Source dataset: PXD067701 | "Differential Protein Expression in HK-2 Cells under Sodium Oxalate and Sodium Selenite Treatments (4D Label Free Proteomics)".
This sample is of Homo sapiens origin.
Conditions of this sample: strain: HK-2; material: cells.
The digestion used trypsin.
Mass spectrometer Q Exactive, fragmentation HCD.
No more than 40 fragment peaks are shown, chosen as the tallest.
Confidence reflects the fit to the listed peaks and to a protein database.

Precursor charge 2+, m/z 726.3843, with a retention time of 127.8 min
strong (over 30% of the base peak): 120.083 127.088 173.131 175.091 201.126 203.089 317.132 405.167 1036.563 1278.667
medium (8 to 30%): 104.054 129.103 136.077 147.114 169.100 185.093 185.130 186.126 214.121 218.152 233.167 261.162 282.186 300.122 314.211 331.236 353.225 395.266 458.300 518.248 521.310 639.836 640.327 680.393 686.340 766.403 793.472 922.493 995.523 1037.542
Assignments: Imm-M = 104.054 | Imm-F = 120.083 | y1-H2O = 129.103 | y1 = 147.114 | a2 = 175.091 | y2-NH3 = 201.126 | b2 = 203.089 | y2 = 218.152 | y3-NH3 = 314.211 | b3 = 317.132 | y3 = 331.236 | y6 = 680.393 | y7 = 793.472 | y9 = 1036.563
Proposed peptide: AMNVNEIFMAIAK - 99%
PTMs: none | Formula: C64H106N16O18S2 | Calculated mass: 1450.7312 Da | Precursor error: +15.7 ppm | Share of listed intensity explained: 36% | Bonds covered: 8 of 12 | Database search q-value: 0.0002 | Organism: Homo sapiens | Precursor neutral mass: 1450.754 Da | Order not fixed by the main ion series: A1-M2, N5-E6, F8-A10